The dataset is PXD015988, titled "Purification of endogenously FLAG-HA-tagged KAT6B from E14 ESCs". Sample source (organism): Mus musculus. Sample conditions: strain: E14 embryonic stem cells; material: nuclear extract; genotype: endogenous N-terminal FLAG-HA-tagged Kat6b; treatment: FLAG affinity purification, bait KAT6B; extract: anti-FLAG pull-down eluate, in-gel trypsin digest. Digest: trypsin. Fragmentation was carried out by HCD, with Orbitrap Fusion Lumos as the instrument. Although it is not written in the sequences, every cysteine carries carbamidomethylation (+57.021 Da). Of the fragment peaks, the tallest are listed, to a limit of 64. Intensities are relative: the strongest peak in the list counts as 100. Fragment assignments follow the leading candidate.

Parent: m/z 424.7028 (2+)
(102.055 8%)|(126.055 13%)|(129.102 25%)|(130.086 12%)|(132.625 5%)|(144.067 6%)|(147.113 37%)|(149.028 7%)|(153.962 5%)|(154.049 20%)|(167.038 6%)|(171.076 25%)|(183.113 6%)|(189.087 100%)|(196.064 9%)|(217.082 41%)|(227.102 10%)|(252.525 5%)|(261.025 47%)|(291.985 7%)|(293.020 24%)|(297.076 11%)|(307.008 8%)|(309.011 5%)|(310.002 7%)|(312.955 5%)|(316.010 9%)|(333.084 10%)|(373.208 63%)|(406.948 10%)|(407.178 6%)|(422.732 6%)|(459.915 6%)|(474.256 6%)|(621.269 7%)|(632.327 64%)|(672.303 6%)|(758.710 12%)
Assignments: 147.113 is y1 | 373.208 is y3 | 474.256 is y4 | 632.327 is y6 | 217.082 is b2 | 129.102 is y1-H2O | 130.086 is y1-NH3 | 189.087 is a2 | 227.102 is internal PE | 102.055 is immonium E
Best match: SEGTTPEK
Estimated probability: 95%
Elemental formula: C34H57N9O16; Intensity explained: 56%; Cleavages seen: 4 of 7; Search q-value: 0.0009; Taxon: Mus musculus; Neutral mass: 847.391 Da; Order not shown by the fragments: S1-E2, G3-T4, P6-E7